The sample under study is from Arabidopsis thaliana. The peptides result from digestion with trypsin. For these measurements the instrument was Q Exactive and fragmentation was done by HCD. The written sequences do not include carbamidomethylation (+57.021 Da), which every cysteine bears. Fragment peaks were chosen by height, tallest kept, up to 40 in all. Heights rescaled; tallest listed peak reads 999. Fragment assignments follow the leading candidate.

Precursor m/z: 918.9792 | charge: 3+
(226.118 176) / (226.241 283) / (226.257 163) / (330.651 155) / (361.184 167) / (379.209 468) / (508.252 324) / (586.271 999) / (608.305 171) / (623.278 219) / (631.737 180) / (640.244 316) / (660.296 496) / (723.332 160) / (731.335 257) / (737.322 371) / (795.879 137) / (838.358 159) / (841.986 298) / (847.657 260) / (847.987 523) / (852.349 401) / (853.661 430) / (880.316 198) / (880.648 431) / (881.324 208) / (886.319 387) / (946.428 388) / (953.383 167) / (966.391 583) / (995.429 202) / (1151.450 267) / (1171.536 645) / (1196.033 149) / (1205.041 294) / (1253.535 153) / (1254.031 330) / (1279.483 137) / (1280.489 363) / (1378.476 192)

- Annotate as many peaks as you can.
  y3 = 379.21 | y4 = 508.25 | b5 = 608.31 | y5 = 623.28 | y11-H3PO4++ = 640.24 | b6 = 723.33 | y6 = 737.32 | b7 = 838.36 | y7 = 852.35 | p-H3PO4+++ = 886.32 | b8 = 953.38 | y8 = 966.39 | b10-H3PO4 = 1151.45 | y11-H3PO4 = 1279.48 | b11-H3PO4 = 1280.49 | b11 = 1378.48

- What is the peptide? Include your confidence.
  KTSYQDDDS[Phospho]EEDS[Phospho]ENDNDEGFR, 0.99